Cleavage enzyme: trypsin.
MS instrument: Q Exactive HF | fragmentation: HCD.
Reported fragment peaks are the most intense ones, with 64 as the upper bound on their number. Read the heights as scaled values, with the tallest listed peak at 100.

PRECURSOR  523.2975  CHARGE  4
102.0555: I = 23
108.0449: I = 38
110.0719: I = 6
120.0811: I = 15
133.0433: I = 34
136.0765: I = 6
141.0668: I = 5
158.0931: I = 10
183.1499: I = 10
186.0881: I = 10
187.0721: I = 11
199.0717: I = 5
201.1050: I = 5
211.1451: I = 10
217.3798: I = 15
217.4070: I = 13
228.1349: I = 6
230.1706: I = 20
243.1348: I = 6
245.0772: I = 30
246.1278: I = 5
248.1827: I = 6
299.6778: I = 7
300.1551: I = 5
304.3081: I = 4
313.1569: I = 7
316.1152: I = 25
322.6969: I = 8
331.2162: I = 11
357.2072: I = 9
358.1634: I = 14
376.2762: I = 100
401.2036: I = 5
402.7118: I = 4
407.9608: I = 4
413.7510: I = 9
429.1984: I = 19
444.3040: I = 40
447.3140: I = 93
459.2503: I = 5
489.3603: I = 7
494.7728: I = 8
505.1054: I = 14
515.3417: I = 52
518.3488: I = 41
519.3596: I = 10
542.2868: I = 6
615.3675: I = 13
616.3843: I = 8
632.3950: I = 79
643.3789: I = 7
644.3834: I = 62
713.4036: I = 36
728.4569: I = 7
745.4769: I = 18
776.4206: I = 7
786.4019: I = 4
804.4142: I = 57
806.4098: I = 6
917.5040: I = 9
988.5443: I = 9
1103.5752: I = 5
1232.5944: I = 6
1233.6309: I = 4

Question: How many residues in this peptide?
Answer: Length: 15 residues.

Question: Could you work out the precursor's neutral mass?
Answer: With 1.00728 as the proton mass, (m/z − 1.00728) × 4 = 2089.161 Da.

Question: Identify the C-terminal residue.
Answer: K = lysine.

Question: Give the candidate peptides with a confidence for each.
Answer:
#1 (+229.16)-TIAEC(+57.02)LADELINAAK(+229.16) (prob. 99%)

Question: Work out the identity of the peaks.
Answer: y1 at 376.28; y2 at 447.31; y4 at 632.40; b4 at 644.38; b5 at 804.41; b3 at 515.34; y3 at 518.35; b2 at 444.30; C(cam) immonium at 133.04; internal-DE at 245.08; internal-ADE at 316.12; E immonium at 102.06; intact tag at 230.17; internal-LADE at 429.20; y5 at 745.48; internal-DEL at 358.16; y4-NH3 at 615.37; b1 at 331.22; internal-AD at 187.07; internal-NA-CO at 158.09; internal-NA at 186.09; b7 at 988.54; b6 at 917.50; a4 at 616.38; a5 at 776.42; y5-NH3 at 728.46; b9 at 1232.59; internal-IN at 228.13; internal-EL at 243.13; b8 at 1103.58; internal-LAD at 300.16; b5-H2O at 786.40

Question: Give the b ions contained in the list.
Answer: b1, b2, b3, b4, b5, b6, b7, b8 and b9.

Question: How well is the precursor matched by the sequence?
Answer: Referenced to the computed m/z of 523.2946, the error is +5.4 ppm.